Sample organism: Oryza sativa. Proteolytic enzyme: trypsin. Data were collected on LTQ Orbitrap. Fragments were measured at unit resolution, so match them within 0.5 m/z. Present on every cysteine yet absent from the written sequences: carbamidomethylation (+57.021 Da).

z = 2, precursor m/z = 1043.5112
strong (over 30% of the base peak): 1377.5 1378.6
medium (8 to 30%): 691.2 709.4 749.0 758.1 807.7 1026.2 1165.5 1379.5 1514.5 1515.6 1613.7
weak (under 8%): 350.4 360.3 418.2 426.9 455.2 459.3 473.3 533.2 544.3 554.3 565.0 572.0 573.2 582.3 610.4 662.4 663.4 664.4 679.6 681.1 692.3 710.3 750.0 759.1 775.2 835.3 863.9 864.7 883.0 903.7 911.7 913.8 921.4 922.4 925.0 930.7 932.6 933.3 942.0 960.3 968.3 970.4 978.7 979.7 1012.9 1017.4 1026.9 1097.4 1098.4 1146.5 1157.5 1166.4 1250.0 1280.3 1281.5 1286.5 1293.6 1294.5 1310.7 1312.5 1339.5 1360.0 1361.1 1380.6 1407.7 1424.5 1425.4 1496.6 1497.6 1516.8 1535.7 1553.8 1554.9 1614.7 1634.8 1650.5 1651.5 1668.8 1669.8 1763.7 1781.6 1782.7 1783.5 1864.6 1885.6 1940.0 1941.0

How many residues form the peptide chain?
Residues: 18.

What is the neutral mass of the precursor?
(m/z − 1.00728) × 2 = 2085.008 Da.

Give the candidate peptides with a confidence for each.
EMVIVHPDNEFLEDITGK (0.99)

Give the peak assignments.
418.2,y4
533.2,y5
662.4,y6
1165.5,y10
1377.5,y12
1514.5,y13
758.1,y13²⁺
1613.7,y14
807.7,y14²⁺
863.9,y15²⁺
473.3,b4
709.4,b6
921.4,b8
1424.5,b12
1553.8,b13
1668.8,b14
1496.6,y13-H2O
1497.6,y13-NH3
749.0,y13-H2O²⁺
455.2,b4-H2O
554.3,b5-H2O
691.2,b6-H2O
1407.7,b12-NH3
1763.7,b15-H2O
692.3,b6-H2O 13C
710.3,b6 13C
1166.4,y10 13C
1378.6,y12 13C
1425.4,b12 13C
1515.6,y13 13C
1554.9,b13 13C
1614.7,y14 13C
1669.8,b14 13C

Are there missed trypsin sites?
No site was missed.

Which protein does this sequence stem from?
isoleucine--tRNA ligase (OsJ_22145, B9FQ68), residues 854 to 871; it is shared, with other genes numbering 1.